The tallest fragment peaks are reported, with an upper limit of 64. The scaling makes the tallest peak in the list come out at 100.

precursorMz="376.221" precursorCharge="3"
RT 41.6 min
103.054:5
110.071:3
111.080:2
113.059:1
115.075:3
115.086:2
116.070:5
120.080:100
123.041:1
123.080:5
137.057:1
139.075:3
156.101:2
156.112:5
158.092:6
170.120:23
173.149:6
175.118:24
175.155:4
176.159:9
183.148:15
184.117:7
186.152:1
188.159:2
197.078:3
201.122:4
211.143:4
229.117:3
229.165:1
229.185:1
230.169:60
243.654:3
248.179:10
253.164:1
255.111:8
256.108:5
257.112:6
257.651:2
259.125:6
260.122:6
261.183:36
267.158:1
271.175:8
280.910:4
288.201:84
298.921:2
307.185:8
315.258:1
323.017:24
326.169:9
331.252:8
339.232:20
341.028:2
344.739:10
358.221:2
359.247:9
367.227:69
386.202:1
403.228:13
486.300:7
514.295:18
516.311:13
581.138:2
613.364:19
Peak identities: Imm-H = 110.071, Imm-F = 120.080, y1-NH3 = 158.092, y1 = 175.118, int(PL-CO) = 183.148, b1++ = 184.117, int(LD-CO) = 201.122, int(PL) = 211.143, int(LD) = 229.117, intact tag = 230.169, b2++ = 257.651, y2-NH3 = 271.175, y2 = 288.201, y5++ = 307.185, int(PLD) = 326.169, a1 = 339.232, b1 = 367.227, y3-NH3 = 386.202, y3 = 403.228, a2 = 486.300, b2 = 514.295, y4 = 516.311, y5 = 613.364
Proposed peptide: (+229.16)-HFPLDLR, 99%
Modifications: a TMT 6/10/11-plex tag on the N-terminus | Formula: C50[13C]4H84N13[15N]O12 | Monoisotopic mass: 1125.6498 Da | Bonds covered: 6 of 6 | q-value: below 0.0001 | From protein: AMP deaminase 2 (Ampd2, Q9DBT5) | Position in protein: 55-61 | Organism: Mus musculus | Neutral mass: 1125.641 Da | Stretches of unproven order: none

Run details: Taxon: Mus musculus. Recorded for this sample: material: CD4+ T cell blasts; extract: streptavidin affinity purification; mixed: p110δ-AviTag vs control pull-down, unstimulated vs TCR-stimulated. The digesting enzyme was trypsin. The mass spectrometer used was Q Exactive Plus, with HCD as the fragmentation method.